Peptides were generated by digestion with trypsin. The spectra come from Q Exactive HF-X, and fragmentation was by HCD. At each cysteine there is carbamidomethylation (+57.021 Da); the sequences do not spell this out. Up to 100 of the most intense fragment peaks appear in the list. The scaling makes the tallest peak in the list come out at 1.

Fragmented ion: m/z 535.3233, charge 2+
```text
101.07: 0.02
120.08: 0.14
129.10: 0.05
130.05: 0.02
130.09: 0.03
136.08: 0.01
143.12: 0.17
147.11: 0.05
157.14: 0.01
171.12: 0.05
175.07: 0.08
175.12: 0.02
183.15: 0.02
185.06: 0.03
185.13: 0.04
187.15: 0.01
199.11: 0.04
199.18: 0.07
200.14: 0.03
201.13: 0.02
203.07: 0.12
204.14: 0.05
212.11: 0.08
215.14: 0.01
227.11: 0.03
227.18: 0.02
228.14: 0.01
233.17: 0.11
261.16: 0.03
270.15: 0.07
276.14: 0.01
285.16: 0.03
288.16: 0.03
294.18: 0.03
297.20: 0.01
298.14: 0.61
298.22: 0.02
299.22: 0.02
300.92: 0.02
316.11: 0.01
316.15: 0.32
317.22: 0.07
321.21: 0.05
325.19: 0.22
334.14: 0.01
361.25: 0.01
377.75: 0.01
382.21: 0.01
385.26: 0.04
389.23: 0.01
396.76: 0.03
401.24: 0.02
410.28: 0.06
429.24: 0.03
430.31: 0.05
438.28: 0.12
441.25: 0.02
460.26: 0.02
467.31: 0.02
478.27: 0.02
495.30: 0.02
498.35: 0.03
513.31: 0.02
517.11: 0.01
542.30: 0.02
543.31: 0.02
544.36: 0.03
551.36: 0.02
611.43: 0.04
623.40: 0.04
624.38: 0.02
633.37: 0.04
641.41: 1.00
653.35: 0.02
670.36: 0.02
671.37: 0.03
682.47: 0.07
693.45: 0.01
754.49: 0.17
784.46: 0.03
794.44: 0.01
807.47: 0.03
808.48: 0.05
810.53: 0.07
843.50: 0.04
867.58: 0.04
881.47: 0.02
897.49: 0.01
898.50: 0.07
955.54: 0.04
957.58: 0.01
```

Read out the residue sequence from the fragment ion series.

Charge 2+ and m/z 535.3233 put the neutral mass of the precursor at 1068.632 Da.

y ions, from the C-terminus, starting at water plus a proton (19.018):
y1 147.11: +128.09 = K
y2 204.14: +57.03 = G
y3 317.22: +113.08 = L/I
y4 430.31: +113.09 = L/I
y5 544.36: +114.05 = N
y6 641.41: +97.05 = P
y7 754.49: +113.08 = L/I
y8 867.58: +113.09 = L/I
MH+ exceeds the last y ion by 202.06, corresponding to a gap that could be A + M, or D + S

The b ladder begins at 1.007 (a proton) and is read from the N-terminus:
b2 203.07: +202.06 = a gap that could be A + M, or D + S
b3 316.15: +113.08 = L/I
b4 429.24: +113.09 = L/I

Together the steps give {202.06}LLPNLLGK, with each open stretch written as its mass. Mass does not tell L from I, so L stands for either.

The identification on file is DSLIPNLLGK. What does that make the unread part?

DS weighs 202.059, for the gap of 202.06.
Peptide mass: 1068.618 Da (calculated).

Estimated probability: 0.99
Fragment matches:
y1-H2O+	129.10
y1-NH3+	130.09
internal LG-CO	143.12
y1+	147.11
internal LG	171.12
a2+	175.07
b2-H2O+	185.06
internal LI-CO	199.18
internal NL-CO	200.14
internal SL	201.13
b2+	203.07
y2+	204.14
internal PN	212.11
internal LI	227.18
internal NL	228.14
a3+	288.16
b3-H2O+	298.14
b3+	316.15
y3+	317.22
y6++	321.21
internal IPN	325.19
y7++	377.75
a4+	401.24
b4+	429.24
y4+	430.31
internal LIPN	438.28
internal PNLLG	495.30
y5+	544.36
y6-NH3+	624.38
y6+	641.41
y7+	754.49
y8+	867.58
Probably co-isolated: LFQAILPIR (2+), giving y1+ 175.12, b2+ 261.16, y3+ 385.26, b3+ 389.23, b4+ 460.26, y4+ 498.35, y5+ 611.43, y6+ 682.47, y7+ 810.53